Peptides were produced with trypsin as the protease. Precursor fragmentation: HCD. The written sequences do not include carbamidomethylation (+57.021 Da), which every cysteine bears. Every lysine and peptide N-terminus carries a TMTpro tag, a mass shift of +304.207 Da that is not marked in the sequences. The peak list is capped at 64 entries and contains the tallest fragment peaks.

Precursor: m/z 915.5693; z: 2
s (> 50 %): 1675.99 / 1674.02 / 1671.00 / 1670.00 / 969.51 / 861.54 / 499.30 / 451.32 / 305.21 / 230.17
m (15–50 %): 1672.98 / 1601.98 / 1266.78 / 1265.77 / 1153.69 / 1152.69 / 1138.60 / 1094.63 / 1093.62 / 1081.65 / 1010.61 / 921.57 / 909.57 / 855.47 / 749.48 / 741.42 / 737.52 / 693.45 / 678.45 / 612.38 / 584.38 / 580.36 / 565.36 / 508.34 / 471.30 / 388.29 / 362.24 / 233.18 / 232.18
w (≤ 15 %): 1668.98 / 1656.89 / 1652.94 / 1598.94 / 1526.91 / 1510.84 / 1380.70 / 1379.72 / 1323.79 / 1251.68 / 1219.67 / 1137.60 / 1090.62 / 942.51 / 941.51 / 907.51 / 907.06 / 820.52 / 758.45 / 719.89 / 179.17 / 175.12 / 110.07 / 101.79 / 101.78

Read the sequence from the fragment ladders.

Precursor m/z 915.5693, charge 2+, neutral mass 1829.124 Da.

Beginning at water plus a proton (19.018), read the y ions from the C-terminus:
y1 451.32: +432.30 = K(+304.21)
y2 508.34: +57.02 = G
y3 565.36: +57.02 = G
y4 678.45: +113.09 = L/I
y5 749.48: +71.03 = A
y6 820.52: +71.04 = A
y7 921.57: +101.05 = T
y9 1093.62: +172.05 = perhaps D + G (order unknown)
The gap from the last y ion to the whole peptide (MH+) is 736.51, which corresponds to K(+304.21) with the terminal +304.21

We read the b series from the N-terminus, starting from a proton (1.007):
b1 737.52: +736.51 = K(+304.21) with the terminal +304.21
b3 909.57: +172.05 = perhaps D + G (order unknown)
b4 1010.61: +101.04 = T
b5 1081.65: +71.04 = A
b6 1152.69: +71.04 = A
b7 1265.77: +113.08 = L/I
Final b -> MH+ less water: 546.35 = perhaps K(+304.21) + N (order unknown)

From these steps alone: K[172.05 Da]TAALGGK. Any L could be I.

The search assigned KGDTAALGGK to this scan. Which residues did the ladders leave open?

Gap 172.05 -> GD (172.048)
Whole peptide: calculated 1829.119 Da, measured 1829.124.

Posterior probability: 0.99
Fragment ions: 305.21 intact tag; 451.32 y1+; 508.34 y2+; 565.36 y3+; 678.45 y4+; 737.52 b1+; 749.48 y5+; 820.52 y6+; 909.57 b3+; 921.57 y7+; 1010.61 b4+; 1081.65 b5+; 1093.62 y9+; 1094.63 y9+ 13C; 1152.69 b6+; 1153.69 b6+ 13C; 1265.77 b7+; 1266.78 b7+ 13C
Probable second peptide in the scan: GHLENNPALEK, 2+, precursor 915.52. Ions: 499.30 b2+; 580.36 y2+; 612.38 b3+; 693.45 y3+; 741.42 b4+; 855.47 b5+; 861.54 y5+; 969.51 b6+; 1137.60 b8+; 1379.72 b10+